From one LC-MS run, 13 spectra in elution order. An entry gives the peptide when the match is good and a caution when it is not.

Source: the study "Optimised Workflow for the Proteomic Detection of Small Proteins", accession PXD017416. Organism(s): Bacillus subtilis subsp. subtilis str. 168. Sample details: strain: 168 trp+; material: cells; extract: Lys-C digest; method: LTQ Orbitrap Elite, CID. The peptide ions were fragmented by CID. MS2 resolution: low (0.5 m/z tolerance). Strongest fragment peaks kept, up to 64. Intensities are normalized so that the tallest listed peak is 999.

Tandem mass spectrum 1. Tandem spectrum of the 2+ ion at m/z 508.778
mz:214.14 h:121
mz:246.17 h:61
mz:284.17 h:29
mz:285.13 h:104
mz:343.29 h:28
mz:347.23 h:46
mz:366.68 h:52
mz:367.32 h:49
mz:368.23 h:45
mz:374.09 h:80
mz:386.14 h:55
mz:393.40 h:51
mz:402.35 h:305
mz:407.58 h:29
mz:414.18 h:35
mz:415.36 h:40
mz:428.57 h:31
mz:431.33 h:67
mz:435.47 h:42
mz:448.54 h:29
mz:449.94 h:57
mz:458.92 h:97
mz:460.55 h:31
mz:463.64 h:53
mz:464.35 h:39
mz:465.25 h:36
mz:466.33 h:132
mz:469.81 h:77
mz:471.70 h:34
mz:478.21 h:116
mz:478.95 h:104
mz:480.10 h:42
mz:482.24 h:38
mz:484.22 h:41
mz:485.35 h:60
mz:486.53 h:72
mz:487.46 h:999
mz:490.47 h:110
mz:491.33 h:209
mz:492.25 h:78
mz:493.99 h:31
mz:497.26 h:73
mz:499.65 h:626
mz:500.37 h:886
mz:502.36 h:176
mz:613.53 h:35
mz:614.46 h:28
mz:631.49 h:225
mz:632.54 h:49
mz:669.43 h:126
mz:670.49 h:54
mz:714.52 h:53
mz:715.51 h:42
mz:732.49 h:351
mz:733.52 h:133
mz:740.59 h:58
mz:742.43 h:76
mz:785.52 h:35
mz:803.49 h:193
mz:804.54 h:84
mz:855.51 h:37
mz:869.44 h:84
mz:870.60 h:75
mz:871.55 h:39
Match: [+43.0058]-GIATEARQK (high, 85%)
Matched intensity: 38% | Protein's organism: Bacillus subtilis
Ion assignments:
* 499.65 = p-18^2
* 732.49 = y6
* 402.35 = y7^2
* 631.49 = y5
* 803.49 = y7
* 502.36 = y4
* 733.52 = y6 M+1
* 214.14 = b2
* 285.13 = b3
* 458.92 = y8^2
* 804.54 = y7 M+1
* 742.43 = b7
* 497.26 = b5-18
* 431.33 = y3
* 485.35 = y4-17
* 632.54 = y5 M+1
* 785.52 = y7-18

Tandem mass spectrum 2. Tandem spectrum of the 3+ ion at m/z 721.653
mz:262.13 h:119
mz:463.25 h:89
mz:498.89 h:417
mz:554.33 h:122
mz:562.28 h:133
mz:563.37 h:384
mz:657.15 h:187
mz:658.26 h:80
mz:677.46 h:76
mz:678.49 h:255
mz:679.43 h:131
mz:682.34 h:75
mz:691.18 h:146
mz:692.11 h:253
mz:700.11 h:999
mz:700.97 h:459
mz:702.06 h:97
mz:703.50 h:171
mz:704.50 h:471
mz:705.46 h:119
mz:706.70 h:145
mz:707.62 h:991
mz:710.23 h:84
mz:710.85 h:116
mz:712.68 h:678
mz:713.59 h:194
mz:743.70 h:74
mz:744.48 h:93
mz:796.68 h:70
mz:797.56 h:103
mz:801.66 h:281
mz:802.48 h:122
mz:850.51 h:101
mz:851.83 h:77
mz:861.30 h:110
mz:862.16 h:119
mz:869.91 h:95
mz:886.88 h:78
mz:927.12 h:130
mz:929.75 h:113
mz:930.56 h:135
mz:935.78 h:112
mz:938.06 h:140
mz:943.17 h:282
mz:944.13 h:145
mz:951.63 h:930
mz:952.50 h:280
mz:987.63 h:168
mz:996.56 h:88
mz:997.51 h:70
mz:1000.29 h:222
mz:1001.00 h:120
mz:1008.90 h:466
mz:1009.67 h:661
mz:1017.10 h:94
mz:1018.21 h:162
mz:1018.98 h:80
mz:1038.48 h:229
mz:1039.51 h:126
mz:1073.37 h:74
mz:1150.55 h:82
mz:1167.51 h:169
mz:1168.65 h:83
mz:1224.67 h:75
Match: [+43.0058]-SYMTQRLDEYRDGNEDK (high, 85%)
Matched intensity: 31% | Protein's organism: Bacillus subtilis
Ion assignments:
* 951.63 = b15^2
* 1008.90 = b16^2
* 498.89 = y8^2
* 563.37 = y9^2
* 801.66 = b12^2
* 678.49 = y16^3
* 1038.48 = b8
* 1167.51 = b9
* 562.28 = y5
* 1039.51 = b8 M+1
* 262.13 = y2
* 935.78 = y15^2
* 869.91 = y14^2
* 1017.10 = y16^2
* 996.56 = y8
* 1168.65 = b9 M+1
* 886.88 = b14^2
* 743.70 = b11^2
* 997.51 = y8 M+1

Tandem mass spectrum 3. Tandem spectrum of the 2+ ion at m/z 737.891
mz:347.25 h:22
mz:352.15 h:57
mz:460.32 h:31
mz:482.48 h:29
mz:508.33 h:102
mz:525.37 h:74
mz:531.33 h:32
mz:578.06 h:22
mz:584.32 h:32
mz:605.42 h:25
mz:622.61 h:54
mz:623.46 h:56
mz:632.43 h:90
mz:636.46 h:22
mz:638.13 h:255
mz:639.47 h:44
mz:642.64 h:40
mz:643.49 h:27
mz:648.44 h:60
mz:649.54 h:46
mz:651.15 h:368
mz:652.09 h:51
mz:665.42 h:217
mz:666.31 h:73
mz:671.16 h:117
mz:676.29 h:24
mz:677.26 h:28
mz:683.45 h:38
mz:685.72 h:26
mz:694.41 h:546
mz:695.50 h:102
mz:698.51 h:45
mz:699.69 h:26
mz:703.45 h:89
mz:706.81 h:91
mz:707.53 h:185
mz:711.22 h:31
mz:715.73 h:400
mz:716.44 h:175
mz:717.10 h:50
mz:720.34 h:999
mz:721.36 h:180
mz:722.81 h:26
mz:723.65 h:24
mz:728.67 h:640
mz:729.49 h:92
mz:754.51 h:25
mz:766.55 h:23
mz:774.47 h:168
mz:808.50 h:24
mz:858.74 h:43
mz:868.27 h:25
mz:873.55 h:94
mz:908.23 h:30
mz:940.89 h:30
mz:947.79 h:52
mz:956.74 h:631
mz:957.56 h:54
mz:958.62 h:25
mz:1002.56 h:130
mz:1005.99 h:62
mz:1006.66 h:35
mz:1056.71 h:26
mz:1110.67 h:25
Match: [+43.0058]-ETAKEVAATAIEAK (high, 85%)
Matched intensity: 21% | Protein's organism: Bacillus subtilis
Ion assignments:
* 728.67 = p-18^2
* 774.47 = y8
* 1002.56 = y10
* 508.33 = b10^2
* 873.55 = y9
* 632.43 = y6
* 703.45 = y7
* 683.45 = b6-18
* 584.32 = b5-18
* 531.33 = y5
* 460.32 = y4
* 1110.67 = b11-18
* 347.25 = y3

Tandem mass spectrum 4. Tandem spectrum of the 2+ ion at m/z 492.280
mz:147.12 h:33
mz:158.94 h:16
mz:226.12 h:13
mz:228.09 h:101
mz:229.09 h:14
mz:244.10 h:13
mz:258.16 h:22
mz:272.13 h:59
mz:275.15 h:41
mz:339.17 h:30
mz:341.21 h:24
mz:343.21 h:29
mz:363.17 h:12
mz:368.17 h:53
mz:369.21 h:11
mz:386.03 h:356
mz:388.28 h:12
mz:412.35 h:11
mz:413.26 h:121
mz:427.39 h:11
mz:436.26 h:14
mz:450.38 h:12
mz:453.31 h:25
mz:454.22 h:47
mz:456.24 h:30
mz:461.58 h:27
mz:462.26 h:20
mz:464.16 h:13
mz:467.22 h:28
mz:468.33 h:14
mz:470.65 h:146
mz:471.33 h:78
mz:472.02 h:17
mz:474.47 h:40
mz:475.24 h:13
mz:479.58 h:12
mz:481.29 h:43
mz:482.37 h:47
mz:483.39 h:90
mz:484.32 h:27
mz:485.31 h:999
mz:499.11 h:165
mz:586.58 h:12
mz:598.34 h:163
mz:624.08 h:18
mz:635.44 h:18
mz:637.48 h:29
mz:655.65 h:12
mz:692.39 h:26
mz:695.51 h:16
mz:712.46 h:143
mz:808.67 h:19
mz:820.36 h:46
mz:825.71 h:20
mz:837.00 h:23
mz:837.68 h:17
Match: [+43.0058]-DLNIPIQK (high, 85%)
Matched intensity: 71% | Protein's organism: Bacillus subtilis
Ion assignments:
* 485.31 = y4
* 386.03 = b3
* 499.11 = b4
* 598.34 = y5
* 712.46 = y6
* 413.26 = y7^2
* 483.39 = p-18^2
* 471.33 = a4
* 272.13 = b2
* 368.17 = b3-18
* 820.36 = b7-17
* 481.29 = b4-18
* 275.15 = y2
* 147.12 = y1
* 692.39 = b6-17
* 258.16 = y2-17

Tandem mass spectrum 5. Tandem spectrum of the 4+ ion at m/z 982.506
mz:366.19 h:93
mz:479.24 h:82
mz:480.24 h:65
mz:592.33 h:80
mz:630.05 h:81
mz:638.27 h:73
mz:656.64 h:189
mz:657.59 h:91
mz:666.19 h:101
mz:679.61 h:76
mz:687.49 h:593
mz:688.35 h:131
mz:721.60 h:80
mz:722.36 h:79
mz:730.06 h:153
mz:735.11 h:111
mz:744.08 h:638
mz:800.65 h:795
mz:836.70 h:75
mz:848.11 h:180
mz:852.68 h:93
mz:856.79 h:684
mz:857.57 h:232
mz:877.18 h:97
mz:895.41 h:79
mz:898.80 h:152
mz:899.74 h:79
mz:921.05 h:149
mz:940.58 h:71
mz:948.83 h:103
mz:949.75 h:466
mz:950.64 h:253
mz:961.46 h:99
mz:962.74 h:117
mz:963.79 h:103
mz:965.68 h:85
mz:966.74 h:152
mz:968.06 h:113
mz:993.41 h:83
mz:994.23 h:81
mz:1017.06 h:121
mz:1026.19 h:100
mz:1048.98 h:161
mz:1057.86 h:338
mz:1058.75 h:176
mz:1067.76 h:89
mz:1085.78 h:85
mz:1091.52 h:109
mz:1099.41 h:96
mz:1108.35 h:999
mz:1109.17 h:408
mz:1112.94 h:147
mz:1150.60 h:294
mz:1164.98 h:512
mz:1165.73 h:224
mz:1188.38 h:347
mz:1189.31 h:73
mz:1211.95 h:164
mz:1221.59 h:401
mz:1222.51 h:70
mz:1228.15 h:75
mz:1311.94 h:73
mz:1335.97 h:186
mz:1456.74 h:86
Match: [+43.0058]-GGHAIITADHGNADILITESGEPHTAHTTNPVPVIVTK (moderate, 75%)
Ion assignments:
* 1108.35 = y21^2
* 800.65 = b16^2
* 856.79 = y16^2 or b17^2
* 744.08 = b15^2
* 687.49 = b14^2
* 1164.98 = y22^2
* 949.75 = y18^2
* 1221.59 = y23^2
* 1188.38 = y34^3 or b35-18^3
* 1057.86 = y20^2
* 1150.60 = y11-18 or y33^3
* 656.64 = y6 or y19-18^3
* 966.74 = y9
* 921.05 = y17^2
* 1112.94 = y32^3
* 1017.06 = y29^3
* 1091.52 = b32^3
* 1026.19 = b30^3
* 852.68 = y8
* 366.19 = b4
* 1067.76 = y10
* 1456.74 = y28^2
* 993.41 = y19^2
* 479.24 = b5
* 630.05 = b13^2
* 592.33 = b6
* 638.27 = y6-18
* 1311.94 = b26^2

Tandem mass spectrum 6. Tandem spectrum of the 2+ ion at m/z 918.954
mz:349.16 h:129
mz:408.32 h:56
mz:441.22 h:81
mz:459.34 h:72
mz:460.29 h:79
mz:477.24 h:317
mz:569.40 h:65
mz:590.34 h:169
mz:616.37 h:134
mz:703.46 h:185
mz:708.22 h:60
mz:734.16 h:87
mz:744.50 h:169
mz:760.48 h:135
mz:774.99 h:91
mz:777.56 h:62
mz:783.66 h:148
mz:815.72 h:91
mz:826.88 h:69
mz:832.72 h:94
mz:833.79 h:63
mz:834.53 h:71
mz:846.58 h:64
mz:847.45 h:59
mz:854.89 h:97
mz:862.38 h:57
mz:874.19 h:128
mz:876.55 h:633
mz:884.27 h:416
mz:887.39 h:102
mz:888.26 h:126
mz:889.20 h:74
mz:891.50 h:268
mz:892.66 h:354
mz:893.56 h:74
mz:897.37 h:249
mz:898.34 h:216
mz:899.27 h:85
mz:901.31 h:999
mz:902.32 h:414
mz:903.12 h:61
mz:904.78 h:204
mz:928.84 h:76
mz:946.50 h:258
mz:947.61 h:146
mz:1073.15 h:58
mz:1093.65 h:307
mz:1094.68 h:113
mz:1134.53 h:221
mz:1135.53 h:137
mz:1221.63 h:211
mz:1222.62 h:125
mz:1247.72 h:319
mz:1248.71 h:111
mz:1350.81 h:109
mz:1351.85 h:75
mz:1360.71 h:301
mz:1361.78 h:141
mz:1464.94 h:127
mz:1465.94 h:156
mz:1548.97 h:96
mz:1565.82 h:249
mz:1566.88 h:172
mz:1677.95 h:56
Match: [+57.0215]-ITTNEQFNELIQSDK (moderate, 70%)
Ion assignments:
* 1247.72 = b10
* 477.24 = y4
* 1093.65 = y9
* 1360.71 = b11
* 891.50 = b7
* 946.50 = y8
* 1565.82 = y13
* 1134.53 = b9
* 1221.63 = y10
* 703.46 = y6
* 1566.88 = y13 M+1
* 590.34 = y5
* 744.50 = b6
* 783.66 = y13^2
* 947.61 = y8 M+1
* 1361.78 = b11 M+1
* 1135.53 = b9 M+1
* 616.37 = b5
* 349.16 = y3
* 1222.62 = y10 M+1
* 1094.68 = y9 M+1
* 1248.71 = b10 M+1
* 1350.81 = y11
* 460.29 = y4-17
* 1351.85 = y11 M+1

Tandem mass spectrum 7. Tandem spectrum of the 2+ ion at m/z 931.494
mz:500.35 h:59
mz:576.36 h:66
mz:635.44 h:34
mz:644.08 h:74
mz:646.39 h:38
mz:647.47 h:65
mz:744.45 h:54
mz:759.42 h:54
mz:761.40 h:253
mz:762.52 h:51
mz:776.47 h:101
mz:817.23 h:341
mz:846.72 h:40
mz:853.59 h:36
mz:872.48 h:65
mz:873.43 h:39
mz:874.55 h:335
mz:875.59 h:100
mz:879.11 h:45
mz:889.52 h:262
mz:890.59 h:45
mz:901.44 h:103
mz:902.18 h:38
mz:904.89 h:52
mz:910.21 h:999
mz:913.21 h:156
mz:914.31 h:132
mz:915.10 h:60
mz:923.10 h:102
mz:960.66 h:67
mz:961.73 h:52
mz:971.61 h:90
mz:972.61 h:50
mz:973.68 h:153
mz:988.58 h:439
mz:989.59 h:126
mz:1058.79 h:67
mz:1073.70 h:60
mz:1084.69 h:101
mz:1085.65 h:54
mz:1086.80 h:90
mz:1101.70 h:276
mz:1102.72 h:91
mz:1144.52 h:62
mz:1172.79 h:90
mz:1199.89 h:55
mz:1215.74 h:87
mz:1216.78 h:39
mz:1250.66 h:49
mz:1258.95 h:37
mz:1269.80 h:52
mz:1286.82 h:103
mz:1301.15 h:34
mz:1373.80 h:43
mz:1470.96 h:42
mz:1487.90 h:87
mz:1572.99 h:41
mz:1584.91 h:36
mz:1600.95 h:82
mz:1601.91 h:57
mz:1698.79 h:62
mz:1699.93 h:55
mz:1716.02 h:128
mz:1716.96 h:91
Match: [+43.0058]-GENRYLLVINASNIDK (high, 85%)
Matched intensity: 64% | Protein's organism: Bacillus subtilis
Ion assignments:
* 988.58 = b8
* 817.23 = y14^2
* 874.55 = y8
* 1101.70 = b9
* 889.52 = b7
* 761.40 = y7
* 973.68 = y9
* 1716.02 = b15
* 989.59 = b8 M+1
* 1286.82 = b11
* 776.47 = b6
* 1084.69 = b9-17
* 875.59 = y8 M+1
* 1102.72 = b9 M+1
* 1716.96 = b15 M+1
* 971.61 = b8-17
* 1086.80 = y10
* 1215.74 = b10
* 1487.90 = b13
* 1600.95 = b14
* 960.66 = a8
* 576.36 = y5
* 872.48 = b7-17
* 647.47 = y6
* 1073.70 = a9
* 500.35 = b4
* 1601.91 = b14 M+1
* 1199.89 = y11
* 1085.65 = b9-17 M+1
* 759.42 = b6-17
* 1269.80 = b11-17
* 762.52 = y7 M+1
* 972.61 = b8-17 M+1
* 890.59 = b7 M+1
* 1373.80 = b12
* 1470.96 = b13-17
* 1572.99 = a14
* 873.43 = b7-17 M+1
* 1216.78 = b10 M+1
* 646.39 = b5-17
* 635.44 = a5

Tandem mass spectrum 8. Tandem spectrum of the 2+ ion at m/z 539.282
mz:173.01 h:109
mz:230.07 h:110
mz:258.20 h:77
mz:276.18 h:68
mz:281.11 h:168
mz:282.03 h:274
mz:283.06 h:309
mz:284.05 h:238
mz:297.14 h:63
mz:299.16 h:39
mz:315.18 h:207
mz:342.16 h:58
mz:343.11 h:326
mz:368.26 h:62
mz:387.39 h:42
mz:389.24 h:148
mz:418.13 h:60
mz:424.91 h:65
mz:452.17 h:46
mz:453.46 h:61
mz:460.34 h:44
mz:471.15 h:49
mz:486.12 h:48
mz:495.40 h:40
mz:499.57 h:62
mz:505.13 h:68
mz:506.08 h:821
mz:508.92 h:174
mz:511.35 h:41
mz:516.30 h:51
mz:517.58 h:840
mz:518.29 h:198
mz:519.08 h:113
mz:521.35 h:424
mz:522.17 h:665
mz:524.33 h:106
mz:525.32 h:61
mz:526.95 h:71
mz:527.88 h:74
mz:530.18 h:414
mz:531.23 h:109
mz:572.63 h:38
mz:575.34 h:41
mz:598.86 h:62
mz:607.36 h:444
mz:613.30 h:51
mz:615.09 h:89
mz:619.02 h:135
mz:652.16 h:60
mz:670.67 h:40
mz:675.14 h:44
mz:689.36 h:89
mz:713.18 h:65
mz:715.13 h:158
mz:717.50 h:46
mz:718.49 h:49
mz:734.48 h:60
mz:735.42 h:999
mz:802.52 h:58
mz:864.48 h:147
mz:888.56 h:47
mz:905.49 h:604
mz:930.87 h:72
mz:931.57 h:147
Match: [+43.0058]-EGIQAFLEK (high, 90%)
Matched intensity: 40% | Protein's organism: Bacillus subtilis
Ion assignments:
* 735.42 = y6
* 905.49 = y8
* 607.36 = y5
* 530.18 = p-18^2
* 343.11 = b3
* 315.18 = a3
* 518.29 = y4-18
* 389.24 = y3
* 931.57 = b8
* 230.07 = b2
* 173.01 = b1
* 524.33 = b5-18
* 689.36 = b6
* 258.20 = y2-18
* 276.18 = y2
* 368.26 = y6^2
* 802.52 = b7
* 471.15 = b4
* 888.56 = y8-17

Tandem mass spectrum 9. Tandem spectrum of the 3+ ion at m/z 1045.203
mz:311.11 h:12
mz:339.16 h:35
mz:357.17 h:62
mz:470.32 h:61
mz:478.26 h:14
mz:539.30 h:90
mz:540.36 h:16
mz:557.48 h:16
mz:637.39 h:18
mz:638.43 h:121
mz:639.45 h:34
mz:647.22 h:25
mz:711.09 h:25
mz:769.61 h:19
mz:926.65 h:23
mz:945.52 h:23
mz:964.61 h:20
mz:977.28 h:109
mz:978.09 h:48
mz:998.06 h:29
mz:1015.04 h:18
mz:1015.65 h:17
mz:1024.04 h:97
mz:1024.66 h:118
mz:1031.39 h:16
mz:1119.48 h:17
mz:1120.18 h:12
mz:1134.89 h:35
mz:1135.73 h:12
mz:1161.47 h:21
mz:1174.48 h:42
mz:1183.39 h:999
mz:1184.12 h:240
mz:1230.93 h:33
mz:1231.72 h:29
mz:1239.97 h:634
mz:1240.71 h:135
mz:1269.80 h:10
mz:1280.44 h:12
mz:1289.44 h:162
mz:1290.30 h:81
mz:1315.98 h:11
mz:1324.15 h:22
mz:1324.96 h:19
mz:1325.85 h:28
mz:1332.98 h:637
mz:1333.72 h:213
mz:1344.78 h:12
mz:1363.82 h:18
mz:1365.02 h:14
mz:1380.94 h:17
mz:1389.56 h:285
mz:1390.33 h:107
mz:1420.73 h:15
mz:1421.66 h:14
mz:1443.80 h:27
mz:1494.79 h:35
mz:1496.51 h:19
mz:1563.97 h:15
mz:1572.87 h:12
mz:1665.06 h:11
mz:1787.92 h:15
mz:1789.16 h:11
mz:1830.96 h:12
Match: [+43.0058]-VTIISVIPSIDTGVC[+57.0215]DAQTRRFNEEAAK (low, 40%)
Ion assignments:
* 1183.39 = y21^2
* 1332.98 = y24^2
* 1239.97 = y22^2
* 1389.56 = y25^2
* 1289.44 = y23^2
* 638.43 = b6-18
* 977.28 = y17^2
* 539.30 = b5-18
* 357.17 = b3
* 470.32 = b4
* 1134.89 = y20^2
* 339.16 = b3-18
* 639.45 = b6-18 M+1
* 998.06 = y27^3
* 964.61 = y8
* 540.36 = b5-18 M+1

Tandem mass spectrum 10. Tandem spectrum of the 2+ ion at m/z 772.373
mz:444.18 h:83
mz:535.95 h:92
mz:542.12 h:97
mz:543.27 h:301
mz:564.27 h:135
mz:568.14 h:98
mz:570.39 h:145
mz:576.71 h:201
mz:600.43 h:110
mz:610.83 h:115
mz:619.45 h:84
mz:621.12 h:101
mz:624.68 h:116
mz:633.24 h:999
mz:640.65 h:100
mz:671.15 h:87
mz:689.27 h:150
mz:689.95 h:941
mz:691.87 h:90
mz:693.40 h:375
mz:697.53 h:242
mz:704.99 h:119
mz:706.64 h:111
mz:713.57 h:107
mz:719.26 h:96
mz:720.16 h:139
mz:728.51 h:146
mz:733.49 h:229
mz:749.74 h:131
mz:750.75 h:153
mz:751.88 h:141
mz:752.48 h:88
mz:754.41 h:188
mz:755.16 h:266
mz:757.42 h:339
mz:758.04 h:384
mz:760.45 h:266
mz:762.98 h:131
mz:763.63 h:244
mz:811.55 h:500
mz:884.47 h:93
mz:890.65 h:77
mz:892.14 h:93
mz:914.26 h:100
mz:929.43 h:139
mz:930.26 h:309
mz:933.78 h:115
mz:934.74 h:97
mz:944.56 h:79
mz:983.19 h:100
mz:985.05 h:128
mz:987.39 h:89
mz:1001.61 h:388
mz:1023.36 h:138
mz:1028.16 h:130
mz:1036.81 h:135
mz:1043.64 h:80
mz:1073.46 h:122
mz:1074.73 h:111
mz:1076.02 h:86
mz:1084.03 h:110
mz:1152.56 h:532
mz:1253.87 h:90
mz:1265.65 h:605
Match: [+43.0058]-DERVGPNPDELLF (moderate, 80%)
Ion assignments:
* 689.95 = b12^2
* 1265.65 = b11
* 1152.56 = b10
* 811.55 = b7
* 1001.61 = y9
* 693.40 = y12^2
* 543.27 = b4
* 763.63 = p-18^2
* 697.53 = b6
* 733.49 = y6
* 600.43 = b5
* 444.18 = b3
* 944.56 = y8
* 890.65 = b8-18

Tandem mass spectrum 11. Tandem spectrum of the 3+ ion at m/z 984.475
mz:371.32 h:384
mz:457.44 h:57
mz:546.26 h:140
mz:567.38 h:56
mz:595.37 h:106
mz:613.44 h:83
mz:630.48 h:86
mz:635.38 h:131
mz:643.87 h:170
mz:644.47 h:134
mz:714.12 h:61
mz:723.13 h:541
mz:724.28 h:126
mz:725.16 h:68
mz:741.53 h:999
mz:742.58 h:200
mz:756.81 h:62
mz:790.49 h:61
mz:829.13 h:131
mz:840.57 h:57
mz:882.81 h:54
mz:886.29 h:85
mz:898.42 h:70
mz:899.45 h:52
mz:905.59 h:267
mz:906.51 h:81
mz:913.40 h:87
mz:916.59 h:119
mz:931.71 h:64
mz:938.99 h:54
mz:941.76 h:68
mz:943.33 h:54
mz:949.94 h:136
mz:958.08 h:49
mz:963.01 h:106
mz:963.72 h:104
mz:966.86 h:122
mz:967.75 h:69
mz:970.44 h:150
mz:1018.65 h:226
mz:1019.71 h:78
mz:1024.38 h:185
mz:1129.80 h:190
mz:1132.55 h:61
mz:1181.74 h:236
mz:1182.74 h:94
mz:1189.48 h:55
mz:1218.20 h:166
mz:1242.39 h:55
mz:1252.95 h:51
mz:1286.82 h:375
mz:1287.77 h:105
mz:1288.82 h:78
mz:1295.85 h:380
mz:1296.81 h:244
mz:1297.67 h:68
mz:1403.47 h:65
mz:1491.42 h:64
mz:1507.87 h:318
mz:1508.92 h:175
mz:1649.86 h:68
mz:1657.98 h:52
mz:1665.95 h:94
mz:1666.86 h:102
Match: [+43.0058]-VARFIC[+57.0215]DIYNPDGTPFEGDPRNNLK (high, 85%)
Matched intensity: 67% | Protein's organism: Bacillus subtilis
Ion assignments:
* 741.53 = y6
* 723.13 = y13^2
* 371.32 = y6^2
* 1295.85 = b10
* 1286.82 = y11
* 1507.87 = b12
* 905.59 = b7
* 1296.81 = b10 M+1
* 1181.74 = b9
* 1018.65 = b8
* 742.58 = y6 M+1
* 1024.38 = y18^2
* 1508.92 = b12 M+1
* 1218.20 = y21^2
* 644.47 = y5
* 829.13 = y15^2
* 595.37 = y10^2
* 1287.77 = y11 M+1
* 1666.86 = b14 M+1
* 1182.74 = b9 M+1
* 1665.95 = b14
* 630.48 = b5
* 886.29 = y16^2
* 613.44 = b5-17
* 906.51 = b7 M+1
* 1019.71 = b8 M+1
* 1403.47 = b24^2
* 790.49 = b6
* 714.12 = y13-18^2

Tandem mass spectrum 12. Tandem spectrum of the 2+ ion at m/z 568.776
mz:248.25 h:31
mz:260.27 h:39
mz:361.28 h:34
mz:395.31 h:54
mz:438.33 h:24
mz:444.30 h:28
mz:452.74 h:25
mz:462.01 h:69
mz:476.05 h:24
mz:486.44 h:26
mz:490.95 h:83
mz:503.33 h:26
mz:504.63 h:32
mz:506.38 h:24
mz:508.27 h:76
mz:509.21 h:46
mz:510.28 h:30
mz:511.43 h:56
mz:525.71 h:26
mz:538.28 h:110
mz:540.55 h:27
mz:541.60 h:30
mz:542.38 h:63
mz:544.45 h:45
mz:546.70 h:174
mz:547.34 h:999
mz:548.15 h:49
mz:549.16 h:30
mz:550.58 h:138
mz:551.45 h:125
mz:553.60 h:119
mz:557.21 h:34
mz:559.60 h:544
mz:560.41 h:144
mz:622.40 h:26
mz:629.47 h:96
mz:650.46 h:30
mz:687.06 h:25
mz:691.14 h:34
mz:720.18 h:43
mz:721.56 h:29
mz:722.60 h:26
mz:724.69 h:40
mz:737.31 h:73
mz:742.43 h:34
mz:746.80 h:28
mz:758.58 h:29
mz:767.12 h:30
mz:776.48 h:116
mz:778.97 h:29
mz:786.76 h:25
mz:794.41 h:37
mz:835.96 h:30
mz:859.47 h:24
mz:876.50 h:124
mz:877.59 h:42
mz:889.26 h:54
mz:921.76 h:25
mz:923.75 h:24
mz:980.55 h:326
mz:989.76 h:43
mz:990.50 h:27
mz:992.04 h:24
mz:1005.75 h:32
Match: [+43.0058]-LGFM[+15.9949]SFFTK (high, 85%)
Matched intensity: 30% | Protein's organism: Bacillus subtilis
Ion assignments:
* 559.60 = p-18^2
* 980.55 = y8
* 776.48 = y6
* 629.47 = y5
* 490.95 = y8^2
* 508.27 = b4
* 542.38 = y4
* 395.31 = y3
* 742.43 = b6
* 361.28 = b3
* 248.25 = y2
* 990.50 = b8

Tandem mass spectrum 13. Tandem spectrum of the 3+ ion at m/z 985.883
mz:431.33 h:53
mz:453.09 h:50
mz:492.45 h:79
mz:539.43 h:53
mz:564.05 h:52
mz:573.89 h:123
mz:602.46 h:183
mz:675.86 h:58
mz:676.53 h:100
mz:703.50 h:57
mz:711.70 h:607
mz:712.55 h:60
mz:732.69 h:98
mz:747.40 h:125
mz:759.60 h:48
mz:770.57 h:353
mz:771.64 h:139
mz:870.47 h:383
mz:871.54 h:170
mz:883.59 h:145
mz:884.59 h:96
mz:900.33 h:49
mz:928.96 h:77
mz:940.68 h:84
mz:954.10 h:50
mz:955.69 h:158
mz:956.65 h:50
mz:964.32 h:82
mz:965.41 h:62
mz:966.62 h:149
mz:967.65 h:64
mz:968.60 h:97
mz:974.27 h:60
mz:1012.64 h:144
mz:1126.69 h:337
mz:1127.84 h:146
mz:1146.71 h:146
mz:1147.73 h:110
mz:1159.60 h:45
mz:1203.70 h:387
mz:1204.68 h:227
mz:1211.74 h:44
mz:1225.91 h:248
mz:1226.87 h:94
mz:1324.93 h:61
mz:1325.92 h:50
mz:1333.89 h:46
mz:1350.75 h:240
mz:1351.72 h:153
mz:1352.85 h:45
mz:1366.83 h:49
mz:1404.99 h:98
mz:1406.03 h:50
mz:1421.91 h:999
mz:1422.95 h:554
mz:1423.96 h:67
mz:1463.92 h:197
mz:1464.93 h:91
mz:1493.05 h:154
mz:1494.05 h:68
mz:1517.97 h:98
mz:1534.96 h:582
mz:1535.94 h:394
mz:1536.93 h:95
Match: [+43.0058]-EEAERLVIYGFLAPVVNELPIEGVKK (moderate, 75%)
Ion assignments:
* 1421.91 = y13
* 711.70 = y13^2
* 1534.96 = b13
* 1422.95 = y13 M+1
* 1535.94 = b13 M+1
* 1203.70 = b10
* 870.47 = b7
* 770.57 = y7
* 1126.69 = y10
* 1225.91 = y11
* 1350.75 = b11
* 1204.68 = b10 M+1
* 1463.92 = b12
* 602.46 = b10^2
* 871.54 = b7 M+1
* 955.69 = a8
* 1493.05 = y14
* 1351.72 = b11 M+1
* 966.62 = b8-17
* 1127.84 = y10 M+1
* 1146.71 = b9
* 883.59 = y8
* 1012.64 = y9
* 771.64 = y7 M+1
* 747.40 = y14^2
* 573.89 = b9^2
* 1147.73 = b9 M+1
* 732.69 = b12^2
* 884.59 = y8 M+1
* 1226.87 = y11 M+1
* 1464.93 = b12 M+1
* 928.96 = y25^3
* 1494.05 = y14 M+1
* 967.65 = b8-17 M+1
* 1324.93 = y12
* 675.86 = b11^2
* 431.33 = y4
* 564.05 = y10^2
* 1325.92 = y12 M+1